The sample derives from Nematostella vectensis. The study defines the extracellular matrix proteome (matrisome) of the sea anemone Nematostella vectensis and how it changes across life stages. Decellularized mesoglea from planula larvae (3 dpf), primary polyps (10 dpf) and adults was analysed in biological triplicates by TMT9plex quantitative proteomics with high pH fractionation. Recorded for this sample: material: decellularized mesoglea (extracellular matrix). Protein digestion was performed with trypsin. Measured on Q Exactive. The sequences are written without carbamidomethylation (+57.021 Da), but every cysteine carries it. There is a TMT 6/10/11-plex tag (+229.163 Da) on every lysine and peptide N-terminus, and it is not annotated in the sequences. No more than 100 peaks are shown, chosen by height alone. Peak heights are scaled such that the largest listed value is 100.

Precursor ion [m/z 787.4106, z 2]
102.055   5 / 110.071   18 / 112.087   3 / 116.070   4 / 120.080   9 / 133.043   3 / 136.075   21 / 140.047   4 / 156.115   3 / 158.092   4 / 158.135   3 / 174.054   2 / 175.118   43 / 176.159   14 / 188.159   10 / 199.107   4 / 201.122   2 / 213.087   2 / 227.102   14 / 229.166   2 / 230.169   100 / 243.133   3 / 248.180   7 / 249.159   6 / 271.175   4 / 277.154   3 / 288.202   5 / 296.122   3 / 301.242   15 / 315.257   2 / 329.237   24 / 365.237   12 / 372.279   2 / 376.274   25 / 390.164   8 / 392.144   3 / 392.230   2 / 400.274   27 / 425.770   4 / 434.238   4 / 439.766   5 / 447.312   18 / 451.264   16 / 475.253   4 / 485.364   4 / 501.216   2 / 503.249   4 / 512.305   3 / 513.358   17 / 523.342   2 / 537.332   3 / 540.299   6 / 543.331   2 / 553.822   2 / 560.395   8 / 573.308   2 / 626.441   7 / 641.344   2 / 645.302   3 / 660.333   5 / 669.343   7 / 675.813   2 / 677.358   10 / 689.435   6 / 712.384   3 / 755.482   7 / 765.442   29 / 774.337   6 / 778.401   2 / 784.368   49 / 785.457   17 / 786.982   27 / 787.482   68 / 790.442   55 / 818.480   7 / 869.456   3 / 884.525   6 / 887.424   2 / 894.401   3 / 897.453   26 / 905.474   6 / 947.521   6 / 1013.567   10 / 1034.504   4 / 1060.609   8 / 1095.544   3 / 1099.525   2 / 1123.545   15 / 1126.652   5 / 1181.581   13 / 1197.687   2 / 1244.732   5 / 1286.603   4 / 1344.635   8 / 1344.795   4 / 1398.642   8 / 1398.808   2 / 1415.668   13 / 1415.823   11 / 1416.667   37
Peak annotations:
102.055 immonium E
112.087 immonium R-NH3
120.080 immonium F
136.075 immonium Y
158.092 y1-NH3
175.118 y1
230.169 tag ion
271.175 y2-NH3
288.202 y2
365.237 a1
390.164 int(PEY)
392.144 int(FED)
434.238 y3-NH3
451.264 y3
503.249 int(LPEY)
512.305 a2
540.299 b2
641.344 a3
660.333 y5-NH3
669.343 b3
677.358 y5
778.401 precursor-H2O^2
784.368 b4
790.442 y6
869.456 a5
897.453 b5
905.474 y7
1034.504 y8
1095.544 a7
1123.545 b7
1181.581 y9
1286.603 b8
Rank 1: YFEDLPEYIR
Confidence: 99%
Mods: only the fixed ones; Chemical formula: C72[13C]4H109N14[15N]O21; Calculated mass: 1572.8027 Da; Share of listed intensity explained: 44%; Backbone bonds with an ion: 8 of 9; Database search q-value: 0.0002